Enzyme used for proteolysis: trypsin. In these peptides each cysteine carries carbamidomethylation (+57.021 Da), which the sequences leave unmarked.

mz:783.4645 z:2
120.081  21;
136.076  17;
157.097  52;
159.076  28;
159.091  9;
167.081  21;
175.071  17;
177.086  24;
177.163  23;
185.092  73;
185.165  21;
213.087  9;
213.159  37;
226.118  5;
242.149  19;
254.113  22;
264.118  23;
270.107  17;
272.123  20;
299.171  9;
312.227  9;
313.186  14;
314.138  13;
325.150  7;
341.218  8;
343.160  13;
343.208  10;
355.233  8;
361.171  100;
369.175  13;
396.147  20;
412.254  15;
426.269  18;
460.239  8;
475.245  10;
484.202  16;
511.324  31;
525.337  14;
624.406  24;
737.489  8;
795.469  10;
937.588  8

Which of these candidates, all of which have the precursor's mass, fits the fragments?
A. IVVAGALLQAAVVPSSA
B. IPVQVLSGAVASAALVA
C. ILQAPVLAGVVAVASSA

A, namely IVVAGALLQAAVVPSSA. Series b and y, matched ions: 9 for A, 0 for B and 4 for C.

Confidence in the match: 99%
What each peak is:
361.17  y4
213.16  b2
511.32  b6
159.08  y2-H2O
177.09  y2
624.41  b7
264.12  y3
254.11  internal PSS-H2O
185.17  a2
272.12  internal PSS
242.15  internal GAL
426.27  internal ALLQ
313.19  internal LQA
343.16  y4-H2O
299.17  internal VAGA
312.23  b3
341.22  internal AAVV
460.24  y5
355.23  internal LLQ
737.49  b8